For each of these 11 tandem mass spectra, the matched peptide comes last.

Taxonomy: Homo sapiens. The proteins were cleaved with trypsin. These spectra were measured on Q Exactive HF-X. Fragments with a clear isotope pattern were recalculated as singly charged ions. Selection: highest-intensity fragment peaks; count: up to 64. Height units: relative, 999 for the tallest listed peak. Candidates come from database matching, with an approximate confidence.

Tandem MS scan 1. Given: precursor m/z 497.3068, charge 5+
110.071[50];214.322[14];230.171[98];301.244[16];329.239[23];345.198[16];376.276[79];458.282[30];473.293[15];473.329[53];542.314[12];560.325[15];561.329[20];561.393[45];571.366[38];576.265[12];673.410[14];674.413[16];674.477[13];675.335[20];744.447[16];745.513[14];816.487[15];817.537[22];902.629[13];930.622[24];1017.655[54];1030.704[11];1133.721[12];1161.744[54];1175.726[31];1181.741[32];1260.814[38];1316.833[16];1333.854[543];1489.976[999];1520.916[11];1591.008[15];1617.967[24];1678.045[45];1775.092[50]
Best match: (tmt)-DLLHPSLEEEK(tmt)K(tmt)K(tmt) (90%)
Chemical formula: C101[13C]16H196N22[15N]4O31 | Precursor mass error: -0.1 ppm | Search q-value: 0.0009 | From protein: Ribosomal protein eS27-like (RPS27L, Q71UM5) | Protein positions: 6-18 | Order taken from the database: L7-K12
Annotation: tag ion = 230.171 | y1 = 376.276 | imm(H) = 110.071 | y9 = 1775.092 | y8 = 1678.045 | b3 = 571.366 | b2 = 458.282 | b1 = 345.198 | y7 = 1591.008

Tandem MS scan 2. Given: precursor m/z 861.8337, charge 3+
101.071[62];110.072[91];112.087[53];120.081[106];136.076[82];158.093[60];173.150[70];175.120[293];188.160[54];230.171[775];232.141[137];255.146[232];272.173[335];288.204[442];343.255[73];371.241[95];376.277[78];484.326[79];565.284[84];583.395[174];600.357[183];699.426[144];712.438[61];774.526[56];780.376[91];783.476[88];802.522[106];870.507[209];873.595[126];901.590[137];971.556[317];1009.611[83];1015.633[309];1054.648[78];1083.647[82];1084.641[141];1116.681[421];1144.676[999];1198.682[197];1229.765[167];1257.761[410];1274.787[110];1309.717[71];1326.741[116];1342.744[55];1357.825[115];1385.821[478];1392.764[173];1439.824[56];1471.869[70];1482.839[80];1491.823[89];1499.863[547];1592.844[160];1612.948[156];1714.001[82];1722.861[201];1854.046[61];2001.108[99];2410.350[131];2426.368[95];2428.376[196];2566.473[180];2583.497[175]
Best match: (tmt)-GGK(tmt)TVNELQNLTSAEVIVPR (99%)
Chemical formula: C107[13C]8H197N29[15N]2O35 | Precursor mass error: -0.2 ppm | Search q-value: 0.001 | From protein: Insulin-like growth factor 2 mRNA-binding protein 2 (IGF2BP2, Q9Y6M1) | Protein positions: 528-547 | Order taken from the database: G1-T4
Annotation: b7 = 1144.676 | tag ion = 230.171 | b10 = 1499.863 | b9 = 1385.821 | a7 = 1116.681 | b8 = 1257.761 | y2 = 272.173 | y9 = 971.556 | b6 = 1015.633 | y1 = 175.120 | y2-NH3 = 255.146 | y8 = 870.507 | y11 = 1198.682 | p = 2583.497 | y5 = 583.395 | a8 = 1229.765 | b11 = 1612.948 | y10 = 1084.641 | b5 = 901.590 | a5 = 873.595 | y12 = 1326.741 | a9 = 1357.825 | b4 = 802.522 | b15 = 2001.108 | y3 = 371.241 | y7 = 783.476 | b12 = 1714.001 | b10-NH3 = 1482.839 | y4 = 484.326 | y12-NH3 = 1309.717 | a10 = 1471.869 | imm(Q) = 101.071 | y6 = 712.438 | b14-H2O = 1854.046 | y1-NH3 = 158.093 | a4 = 774.526 | y13 = 1439.824 | imm(R-NH3) = 112.087

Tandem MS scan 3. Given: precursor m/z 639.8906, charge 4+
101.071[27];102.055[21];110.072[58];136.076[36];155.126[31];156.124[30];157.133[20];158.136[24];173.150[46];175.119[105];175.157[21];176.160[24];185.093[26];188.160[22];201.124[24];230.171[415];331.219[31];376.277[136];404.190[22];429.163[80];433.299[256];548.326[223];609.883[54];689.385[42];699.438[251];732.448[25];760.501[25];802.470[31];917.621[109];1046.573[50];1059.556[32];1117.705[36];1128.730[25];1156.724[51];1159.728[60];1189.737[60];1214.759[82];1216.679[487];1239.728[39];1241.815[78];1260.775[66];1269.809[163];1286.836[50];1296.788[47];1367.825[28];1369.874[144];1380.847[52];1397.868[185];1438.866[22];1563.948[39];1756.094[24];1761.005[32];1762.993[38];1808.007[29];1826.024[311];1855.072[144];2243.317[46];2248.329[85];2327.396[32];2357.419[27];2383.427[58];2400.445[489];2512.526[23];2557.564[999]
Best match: (tmt)-TTWAIK(tmt)HAASNPSK(tmt)K(tmt) (90%)
Chemical formula: C105[13C]16H198N26[15N]4O29 | Precursor mass error: -1.0 ppm | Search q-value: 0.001 | From protein: Heterogeneous nuclear ribonucleoprotein U-like protein 1 (HNRNPUL1, Q9BUJ2) | Protein positions: 435-449 | Order taken from the database: T2-A4, S10-N11, P12-K14
Annotation: tag ion = 230.171 | y1 = 376.277 | y4 = 917.621 | y8 = 1260.775 | y7 = 1189.737 | b6 = 1159.728 | imm(H) = 110.072 | b7 = 1296.788 | b4 = 689.385 | b1 = 331.219 | b5 = 802.470 | b8 = 1367.825 | b9 = 1438.866

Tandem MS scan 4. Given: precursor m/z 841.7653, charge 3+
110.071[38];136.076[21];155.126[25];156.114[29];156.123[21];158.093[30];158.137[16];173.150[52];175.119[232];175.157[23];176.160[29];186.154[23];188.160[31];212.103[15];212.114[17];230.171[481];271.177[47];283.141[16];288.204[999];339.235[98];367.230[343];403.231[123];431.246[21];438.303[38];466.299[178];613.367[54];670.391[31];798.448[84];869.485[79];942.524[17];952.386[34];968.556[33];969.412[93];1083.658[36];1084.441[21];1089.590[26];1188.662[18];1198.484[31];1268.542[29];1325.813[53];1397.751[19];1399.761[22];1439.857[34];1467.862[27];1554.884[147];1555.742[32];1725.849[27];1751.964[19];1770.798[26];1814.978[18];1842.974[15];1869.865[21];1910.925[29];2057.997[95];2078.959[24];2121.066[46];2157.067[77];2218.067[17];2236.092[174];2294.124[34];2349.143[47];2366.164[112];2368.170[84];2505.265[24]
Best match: (tmt)-HVFGQAVK(tmt)NDQC(cam)YDDIR (99%)
Chemical formula: C104[13C]8H173N29[15N]2O33S | Precursor mass error: -0.0 ppm | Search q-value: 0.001 | From protein: Coronin-1C (CORO1C, Q9ULV4) | Protein positions: 12-28 | Order taken from the database: Q11-C12, Y13-D14
Annotation: y2 = 288.204 | tag ion = 230.171 | b1 = 367.230 | y1 = 175.119 | b2 = 466.299 | b15 = 2236.092 | b10 = 1554.884 | y3 = 403.231 | a1 = 339.235 | y15 = 2057.997 | y7 = 969.412 | b5 = 798.448 | b6 = 869.485 | y16 = 2157.067 | b3 = 613.367 | b8 = 1325.813 | y2-NH3 = 271.177 | b14 = 2121.066 | imm(H) = 110.071 | a2 = 438.303 | y7-NH3 = 952.386 | b9 = 1439.857 | b7 = 968.556 | y10 = 1555.742 | y9 = 1198.484 | b4 = 670.391 | y1-NH3 = 158.093 | y14 = 1910.925 | y12 = 1725.849 | imm(Y) = 136.076 | y8 = 1084.441 | a12 = 1814.978 | b15-H2O = 2218.067 | b12 = 1842.974

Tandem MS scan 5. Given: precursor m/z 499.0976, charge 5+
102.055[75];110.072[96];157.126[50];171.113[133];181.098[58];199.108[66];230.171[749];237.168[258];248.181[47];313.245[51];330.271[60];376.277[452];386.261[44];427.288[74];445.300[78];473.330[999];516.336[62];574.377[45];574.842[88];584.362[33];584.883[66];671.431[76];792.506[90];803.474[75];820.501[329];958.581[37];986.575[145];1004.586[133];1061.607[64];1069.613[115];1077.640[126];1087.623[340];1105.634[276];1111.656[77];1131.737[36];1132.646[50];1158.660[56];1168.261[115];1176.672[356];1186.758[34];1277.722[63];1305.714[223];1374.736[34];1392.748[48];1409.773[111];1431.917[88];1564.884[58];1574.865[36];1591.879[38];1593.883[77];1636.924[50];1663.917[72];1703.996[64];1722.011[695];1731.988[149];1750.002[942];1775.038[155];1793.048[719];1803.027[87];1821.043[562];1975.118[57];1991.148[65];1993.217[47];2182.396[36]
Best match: (tmt)-ISRPHPSTAESK(tmt)APTPK(tmt) (99%)
Chemical formula: C102[13C]12H190N27[15N]3O31 | Precursor mass error: -0.4 ppm | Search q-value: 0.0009 | From protein: La-related protein 4 (LARP4, Q71RC2) | Protein positions: 460-476 | Order taken from the database: I1-H5, P6-S7
Annotation: y2 = 473.330 | b12 = 1750.002 | tag ion = 230.171 | a13 = 1793.048 | a12 = 1722.011 | b13 = 1821.043 | y1 = 376.277 | b9 = 1176.672 | b8-H2O = 1087.623 | b5 = 820.501 | b8 = 1105.634 | y2²⁺ = 237.168 | b10 = 1305.714 | b12-H2O = 1731.988 | b7-H2O = 986.575 | internal PT-CO = 171.113 | b7 = 1004.586 | a8 = 1077.640 | imm(H) = 110.072 | a5 = 792.506 | b13-H2O = 1803.027 | internal SK(tmt) = 445.300 | y4 = 671.431 | imm(E) = 102.055 | b5-NH3 = 803.474 | internal SK(tmt)-H2O = 427.288 | internal PT = 199.108 | y7-H2O²⁺ = 584.883 | a10 = 1277.722 | internal SK(tmt)A = 516.336 | internal PT-H2O = 181.098 | b9-H2O = 1158.660 | b11 = 1392.748 | y3 = 574.377 | b11-H2O = 1374.736 | y7 = 1186.758

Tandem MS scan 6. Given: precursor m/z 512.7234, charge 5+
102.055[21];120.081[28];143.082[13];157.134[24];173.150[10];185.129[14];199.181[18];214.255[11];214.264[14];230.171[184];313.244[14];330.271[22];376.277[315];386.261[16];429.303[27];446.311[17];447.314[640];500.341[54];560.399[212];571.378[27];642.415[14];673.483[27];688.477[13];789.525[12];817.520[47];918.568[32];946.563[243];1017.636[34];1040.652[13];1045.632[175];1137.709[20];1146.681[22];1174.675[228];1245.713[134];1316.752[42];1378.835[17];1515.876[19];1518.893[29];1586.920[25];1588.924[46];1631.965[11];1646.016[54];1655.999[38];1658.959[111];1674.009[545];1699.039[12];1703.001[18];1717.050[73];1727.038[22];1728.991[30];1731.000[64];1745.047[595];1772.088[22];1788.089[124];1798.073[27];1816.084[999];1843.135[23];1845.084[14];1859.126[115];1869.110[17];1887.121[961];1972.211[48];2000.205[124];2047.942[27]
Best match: (tmt)-TK(tmt)EEVEAAK(tmt)AAALLAK(tmt) (99%)
Chemical formula: C104[13C]16H207N23[15N]4O32 | Precursor mass error: -0.5 ppm | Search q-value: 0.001 | From protein: UBX domain-containing protein 4 (UBXN4, Q92575) | Protein positions: 286-301 | Order taken from the database: T1-K2
Annotation: b11 = 1816.084 | b12 = 1887.121 | y2 = 447.314 | b10 = 1745.047 | b9 = 1674.009 | y1 = 376.277 | b4 = 946.563 | b6 = 1174.675 | y3 = 560.399 | tag ion = 230.171 | b5 = 1045.632 | b7 = 1245.713 | a11 = 1788.089 | b13 = 2000.205 | a12 = 1859.126 | a10 = 1717.050 | a9 = 1646.016 | internal AAK(tmt) = 500.341 | a13 = 1972.211 | b3 = 817.520 | b8 = 1316.752 | b9-H2O = 1655.999 | a5 = 1017.636 | a4 = 918.568 | internal AAK(tmt)A = 571.378 | y2-H2O = 429.303 | b11-H2O = 1798.073 | y4 = 673.483 | internal AL-CO = 157.134 | a6 = 1146.681 | b10-H2O = 1727.038 | imm(E) = 102.055 | b12-H2O = 1869.110 | internal AL = 185.129 | b2 = 688.477 | internal AA = 143.082 | a3 = 789.525

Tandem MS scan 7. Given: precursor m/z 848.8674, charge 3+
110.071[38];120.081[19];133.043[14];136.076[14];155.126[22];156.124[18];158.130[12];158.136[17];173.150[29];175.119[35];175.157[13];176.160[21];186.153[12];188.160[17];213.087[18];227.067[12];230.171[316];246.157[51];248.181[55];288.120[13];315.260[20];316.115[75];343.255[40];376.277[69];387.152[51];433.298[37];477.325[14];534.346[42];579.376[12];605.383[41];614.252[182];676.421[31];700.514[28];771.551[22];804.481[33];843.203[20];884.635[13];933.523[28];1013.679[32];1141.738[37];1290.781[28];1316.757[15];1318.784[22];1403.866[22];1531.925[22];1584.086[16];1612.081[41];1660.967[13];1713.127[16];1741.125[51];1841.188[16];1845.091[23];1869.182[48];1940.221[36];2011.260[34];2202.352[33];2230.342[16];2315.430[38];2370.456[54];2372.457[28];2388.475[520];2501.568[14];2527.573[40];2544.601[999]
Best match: (tmt)-LK(tmt)AIEQLK(tmt)EQAATGK(tmt) (99%)
Chemical formula: C103[13C]16H206N24[15N]4O31 | Precursor mass error: -0.7 ppm | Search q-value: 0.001 | From protein: Eukaryotic translation initiation factor 2A (EIF2A, Q9BY44) | Protein positions: 544-558 | Order taken from the database: none
Annotation: p = 2544.601 | tag ion = 230.171 | y1 = 376.277 | b9 = 1741.125 | b10 = 1869.182 | y3 = 534.346 | b8 = 1612.081 | y4 = 605.383 | b1 = 343.255 | y2 = 433.298 | b6 = 1141.738 | b11 = 1940.221 | b12 = 2011.260 | y14 = 2202.352 | y6 = 804.481 | b5 = 1013.679 | y5 = 676.421 | y7 = 933.523 | b2 = 700.514 | y8 = 1290.781 | y13 = 1845.091 | y9 = 1403.866 | b3 = 771.551 | y10 = 1531.925 | a1 = 315.260 | a10 = 1841.188 | a8 = 1584.086 | a9 = 1713.127 | b4 = 884.635 | y11 = 1660.967

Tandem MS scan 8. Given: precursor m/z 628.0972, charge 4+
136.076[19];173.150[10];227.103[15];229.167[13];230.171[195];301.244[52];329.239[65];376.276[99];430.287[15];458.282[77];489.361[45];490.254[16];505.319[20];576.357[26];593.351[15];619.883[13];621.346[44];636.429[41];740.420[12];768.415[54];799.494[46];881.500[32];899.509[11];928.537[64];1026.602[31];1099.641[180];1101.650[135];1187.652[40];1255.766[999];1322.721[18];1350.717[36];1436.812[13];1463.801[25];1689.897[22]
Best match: (tmt)-MEPENK(tmt)YLPELMAEK(tmt) (90%)
Chemical formula: C104[13C]12H188N21[15N]3O32S2 | Precursor mass error: +0.8 ppm | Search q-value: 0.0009 | From protein: KH domain-containing, RNA-binding, signal transduction-associated protein 1 (KHDRBS1, Q07666) | Protein positions: 97-111 | Order taken from the database: M1-E2, P3-K6, P9-E10, L11-M12
Annotation: tag ion = 230.171 | y1 = 376.276 | b6 = 1187.652 | b7 = 1350.717 | y3 = 576.357 | b8 = 1463.801 | b10 = 1689.897 | y2 = 505.319 | imm(Y) = 136.076 | y9 = 1322.721 | b2 = 490.254

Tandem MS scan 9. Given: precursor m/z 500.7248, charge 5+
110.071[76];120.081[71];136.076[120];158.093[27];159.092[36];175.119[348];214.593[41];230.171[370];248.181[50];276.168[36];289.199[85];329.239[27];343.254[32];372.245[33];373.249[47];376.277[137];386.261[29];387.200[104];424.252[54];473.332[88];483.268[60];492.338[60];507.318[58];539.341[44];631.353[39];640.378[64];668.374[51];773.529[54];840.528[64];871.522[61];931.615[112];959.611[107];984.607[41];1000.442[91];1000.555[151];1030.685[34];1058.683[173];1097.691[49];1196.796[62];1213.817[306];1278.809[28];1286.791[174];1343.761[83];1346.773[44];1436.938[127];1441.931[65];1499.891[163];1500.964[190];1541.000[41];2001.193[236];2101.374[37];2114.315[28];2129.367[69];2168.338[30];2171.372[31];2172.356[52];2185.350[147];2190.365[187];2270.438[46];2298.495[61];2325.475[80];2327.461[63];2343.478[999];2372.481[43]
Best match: (tmt)-VK(tmt)SWVIDQK(tmt)K(tmt)PVR (99%)
Chemical formula: C105[13C]16H203N25[15N]4O26 | Precursor mass error: +0.2 ppm | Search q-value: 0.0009 | From protein: Obg-like ATPase 1 (OLA1, Q9NTK5) | Protein positions: 189-201 | Order taken from the database: K2-S3, I6-D7, Q8-K10, P11-V12
Annotation: tag ion = 230.171 | y1 = 175.119 | y6 = 1213.817 | b7 = 1286.791 | b5 = 1058.683 | a4 = 931.615 | b4 = 959.611 | b12 = 2325.475 | b10 = 2129.367 | y8 = 1441.931 | y6-NH3 = 1196.796 | b3 = 773.529 | y9 = 1541.000 | a10 = 2101.374 | imm(W) = 159.092 | a5 = 1030.685 | y12 = 2171.372 | y1-NH3 = 158.093 | b1 = 329.239

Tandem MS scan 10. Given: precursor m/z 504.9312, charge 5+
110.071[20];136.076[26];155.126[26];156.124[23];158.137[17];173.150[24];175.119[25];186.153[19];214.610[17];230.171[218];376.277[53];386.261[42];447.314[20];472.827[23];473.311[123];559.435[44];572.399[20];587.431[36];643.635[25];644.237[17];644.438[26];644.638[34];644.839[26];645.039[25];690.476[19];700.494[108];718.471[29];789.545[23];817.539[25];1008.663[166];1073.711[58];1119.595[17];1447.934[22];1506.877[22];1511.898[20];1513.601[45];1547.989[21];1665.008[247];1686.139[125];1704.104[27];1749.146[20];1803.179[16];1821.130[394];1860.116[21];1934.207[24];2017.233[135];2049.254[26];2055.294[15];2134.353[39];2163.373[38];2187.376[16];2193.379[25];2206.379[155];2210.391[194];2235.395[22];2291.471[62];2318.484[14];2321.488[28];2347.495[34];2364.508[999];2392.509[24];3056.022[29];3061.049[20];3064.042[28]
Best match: (tmt)-K(tmt)MVATTK(tmt)PK(tmt)ATAK(tmt) (90%)
Chemical formula: C100[13C]20H211N22[15N]5O27S | Precursor mass error: -0.6 ppm | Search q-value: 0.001 | From protein: Nucleolar and coiled-body phosphoprotein 1 (NOLC1, Q14978) | Protein positions: 440-452 | Order taken from the database: A4-K7, P8-T11
Annotation: tag ion = 230.171 | y6 = 1073.711 | y1 = 376.277 | a1 = 559.435 | b1 = 587.431 | b2 = 718.471 | y10 = 1704.104 | b3 = 817.539 | y12 = 1934.207 | a3 = 789.545 | b7 = 1447.934 | y2 = 447.314 | a2 = 690.476 | y11 = 1803.179

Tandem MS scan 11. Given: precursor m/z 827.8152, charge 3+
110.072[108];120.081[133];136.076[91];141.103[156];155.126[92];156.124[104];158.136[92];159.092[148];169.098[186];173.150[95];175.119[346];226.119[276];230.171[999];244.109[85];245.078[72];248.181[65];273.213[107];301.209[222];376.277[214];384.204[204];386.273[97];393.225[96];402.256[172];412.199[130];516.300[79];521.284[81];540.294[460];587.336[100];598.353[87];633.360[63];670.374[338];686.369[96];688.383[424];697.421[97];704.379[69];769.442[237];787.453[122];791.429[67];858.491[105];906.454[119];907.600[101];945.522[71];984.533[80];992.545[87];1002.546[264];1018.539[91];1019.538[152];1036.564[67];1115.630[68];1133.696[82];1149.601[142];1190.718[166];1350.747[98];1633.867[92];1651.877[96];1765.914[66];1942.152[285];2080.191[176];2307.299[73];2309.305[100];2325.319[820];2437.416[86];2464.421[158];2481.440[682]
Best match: (tmt)-ATPEEK(tmt)LK(tmt)LEDFFAR (90%)
Chemical formula: C106[13C]12H188N23[15N]3O31 | Precursor mass error: -0.4 ppm | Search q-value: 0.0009 | From protein: Glucose-6-phosphate 1-dehydrogenase (G6PD, P11413) | Protein positions: 90-104 | Order taken from the database: P3-D11, F13-A14
Annotation: tag ion = 230.171 | p = 2481.440 | y4 = 540.294 | y1 = 175.119 | b11 = 1942.152 | b1 = 301.209 | y13 = 2080.191 | b2 = 402.256 | imm(F) = 120.081 | a1 = 273.213 | y3 = 393.225